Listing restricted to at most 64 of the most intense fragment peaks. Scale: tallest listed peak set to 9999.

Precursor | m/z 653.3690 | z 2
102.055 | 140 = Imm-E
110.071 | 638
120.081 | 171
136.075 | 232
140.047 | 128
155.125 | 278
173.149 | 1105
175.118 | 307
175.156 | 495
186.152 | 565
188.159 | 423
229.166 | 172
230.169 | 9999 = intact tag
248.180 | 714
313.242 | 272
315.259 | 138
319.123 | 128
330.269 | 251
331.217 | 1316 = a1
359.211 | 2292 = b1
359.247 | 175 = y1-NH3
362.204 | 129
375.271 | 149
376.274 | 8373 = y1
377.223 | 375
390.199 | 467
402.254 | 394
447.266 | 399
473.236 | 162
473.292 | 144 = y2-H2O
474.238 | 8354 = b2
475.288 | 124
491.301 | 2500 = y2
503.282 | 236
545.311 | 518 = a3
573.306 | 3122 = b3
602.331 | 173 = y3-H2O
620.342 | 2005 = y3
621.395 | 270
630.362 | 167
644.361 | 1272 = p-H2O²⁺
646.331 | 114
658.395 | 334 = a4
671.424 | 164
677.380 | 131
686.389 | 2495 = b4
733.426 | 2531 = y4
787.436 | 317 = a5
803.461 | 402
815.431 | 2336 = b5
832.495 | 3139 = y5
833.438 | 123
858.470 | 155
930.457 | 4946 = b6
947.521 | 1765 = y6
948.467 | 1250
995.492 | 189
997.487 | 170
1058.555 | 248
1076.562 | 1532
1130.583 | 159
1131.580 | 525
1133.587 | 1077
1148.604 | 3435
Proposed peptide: (tmt)-EDVLEDK(tmt) (very strong)
Modifications: a TMT 6/10/11-plex tag on the N-terminus and a TMT 6/10/11-plex tag on K7; Elemental formula: C51[13C]8H98N10[15N]2O20; Calculated mass: 1304.7229 Da; Precursor mass error: +0.4 ppm; Explained intensity: 76%; Backbone bonds with an ion: 6 of 6

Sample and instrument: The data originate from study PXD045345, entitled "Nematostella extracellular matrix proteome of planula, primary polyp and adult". Taxonomy: Nematostella vectensis. Conditions of this sample: material: decellularized mesoglea (extracellular matrix). Digestion enzyme: trypsin. Source instrument: Q Exactive.